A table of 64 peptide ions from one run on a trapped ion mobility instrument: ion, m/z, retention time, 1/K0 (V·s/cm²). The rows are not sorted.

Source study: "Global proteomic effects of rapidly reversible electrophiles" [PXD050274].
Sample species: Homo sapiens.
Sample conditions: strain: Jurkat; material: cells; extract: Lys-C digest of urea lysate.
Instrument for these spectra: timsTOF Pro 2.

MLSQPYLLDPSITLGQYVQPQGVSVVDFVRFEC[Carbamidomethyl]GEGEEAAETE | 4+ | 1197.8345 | 54.4 min | 1.114
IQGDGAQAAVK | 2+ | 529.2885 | 15.9 min | 0.827
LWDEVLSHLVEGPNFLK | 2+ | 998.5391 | 49.1 min | 1.235
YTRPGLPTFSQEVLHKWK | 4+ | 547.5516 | 32.2 min | 0.842
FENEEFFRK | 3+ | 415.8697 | 26.0 min | 0.725
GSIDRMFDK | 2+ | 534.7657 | 24.9 min | 0.859
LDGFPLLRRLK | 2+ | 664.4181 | 33.8 min | 0.980
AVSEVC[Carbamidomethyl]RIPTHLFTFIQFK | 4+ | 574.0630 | 42.0 min | 0.803
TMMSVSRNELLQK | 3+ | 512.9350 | 26.7 min | 0.758
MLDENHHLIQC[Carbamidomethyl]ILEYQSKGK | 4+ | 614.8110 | 33.9 min | 0.902
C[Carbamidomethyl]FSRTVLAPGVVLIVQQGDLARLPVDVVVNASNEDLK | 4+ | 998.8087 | 49.5 min | 1.182
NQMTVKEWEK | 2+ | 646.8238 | 21.9 min | 0.969
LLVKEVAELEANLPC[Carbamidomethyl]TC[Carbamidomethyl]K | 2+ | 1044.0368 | 38.4 min | 1.242
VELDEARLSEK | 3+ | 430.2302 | 23.2 min | 0.763
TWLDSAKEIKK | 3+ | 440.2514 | 24.7 min | 0.725
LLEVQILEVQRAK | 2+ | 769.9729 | 34.5 min | 1.100
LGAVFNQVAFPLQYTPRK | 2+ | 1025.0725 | 39.6 min | 1.226
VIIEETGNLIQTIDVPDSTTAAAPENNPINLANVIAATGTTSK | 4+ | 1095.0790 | 50.0 min | 1.258
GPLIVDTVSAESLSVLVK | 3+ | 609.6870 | 46.8 min | 0.893
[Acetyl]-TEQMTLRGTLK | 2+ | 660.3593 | 28.5 min | 0.978
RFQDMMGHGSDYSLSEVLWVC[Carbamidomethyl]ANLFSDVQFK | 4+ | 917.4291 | 52.4 min | 0.961
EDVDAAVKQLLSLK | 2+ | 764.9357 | 44.0 min | 1.094
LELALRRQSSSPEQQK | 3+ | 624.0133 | 21.2 min | 0.868
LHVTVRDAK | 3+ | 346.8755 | 15.3 min | 0.706
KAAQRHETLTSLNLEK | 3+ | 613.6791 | 20.7 min | 0.862
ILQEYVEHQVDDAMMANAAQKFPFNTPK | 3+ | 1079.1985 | 40.7 min | 1.251
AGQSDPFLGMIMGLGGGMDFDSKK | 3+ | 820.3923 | 49.7 min | 1.093
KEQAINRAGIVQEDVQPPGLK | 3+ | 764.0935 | 26.6 min | 0.929
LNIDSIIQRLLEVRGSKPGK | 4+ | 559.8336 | 44.9 min | 0.824
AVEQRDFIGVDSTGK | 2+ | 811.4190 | 24.8 min | 1.063
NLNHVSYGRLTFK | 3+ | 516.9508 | 25.8 min | 0.829
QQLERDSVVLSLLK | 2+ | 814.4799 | 36.6 min | 1.086
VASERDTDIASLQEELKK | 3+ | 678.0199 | 28.0 min | 0.939
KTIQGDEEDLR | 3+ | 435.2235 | 17.8 min | 0.744
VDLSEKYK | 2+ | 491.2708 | 18.8 min | 0.854
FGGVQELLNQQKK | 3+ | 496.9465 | 29.5 min | 0.814
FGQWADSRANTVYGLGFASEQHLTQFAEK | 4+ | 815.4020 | 39.3 min | 1.046
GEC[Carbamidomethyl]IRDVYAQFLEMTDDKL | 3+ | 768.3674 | 46.9 min | 0.916
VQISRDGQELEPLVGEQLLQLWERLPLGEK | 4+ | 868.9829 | 53.1 min | 1.065
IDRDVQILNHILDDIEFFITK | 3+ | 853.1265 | 51.9 min | 1.038
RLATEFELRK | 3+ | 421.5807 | 22.9 min | 0.744
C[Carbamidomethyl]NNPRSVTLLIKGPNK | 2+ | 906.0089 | 25.0 min | 1.122
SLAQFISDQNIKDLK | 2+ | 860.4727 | 35.9 min | 1.183
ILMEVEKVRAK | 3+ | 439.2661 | 22.5 min | 0.739
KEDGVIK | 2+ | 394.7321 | 21.3 min | 0.756
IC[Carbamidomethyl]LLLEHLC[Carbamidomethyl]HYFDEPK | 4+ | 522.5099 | 40.6 min | 0.836
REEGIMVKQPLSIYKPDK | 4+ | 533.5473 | 26.8 min | 0.882
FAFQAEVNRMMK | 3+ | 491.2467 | 34.0 min | 0.794
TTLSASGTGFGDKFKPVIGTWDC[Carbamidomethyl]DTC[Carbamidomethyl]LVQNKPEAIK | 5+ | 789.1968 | 36.8 min | 1.046
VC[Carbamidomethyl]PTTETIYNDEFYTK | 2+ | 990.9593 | 32.2 min | 1.153
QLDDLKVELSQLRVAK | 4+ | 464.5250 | 35.1 min | 0.795
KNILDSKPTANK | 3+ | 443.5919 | 16.5 min | 0.747
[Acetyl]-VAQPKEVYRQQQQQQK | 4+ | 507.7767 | 14.8 min | 0.809
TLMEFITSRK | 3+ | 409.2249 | 32.9 min | 0.730
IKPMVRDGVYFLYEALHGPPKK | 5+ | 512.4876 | 38.6 min | 0.817
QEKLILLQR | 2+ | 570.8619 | 46.8 min | 0.907
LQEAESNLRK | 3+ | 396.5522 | 15.3 min | 0.712
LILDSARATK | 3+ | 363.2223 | 21.6 min | 0.731
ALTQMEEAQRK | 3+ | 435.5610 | 17.7 min | 0.742
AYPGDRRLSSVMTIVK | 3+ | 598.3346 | 29.8 min | 0.852
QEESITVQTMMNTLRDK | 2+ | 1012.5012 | 37.5 min | 1.259
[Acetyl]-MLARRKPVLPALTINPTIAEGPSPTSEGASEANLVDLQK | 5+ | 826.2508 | 40.7 min | 1.088
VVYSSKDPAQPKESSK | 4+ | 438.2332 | 14.6 min | 0.804
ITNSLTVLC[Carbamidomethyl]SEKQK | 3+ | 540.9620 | 25.7 min | 0.865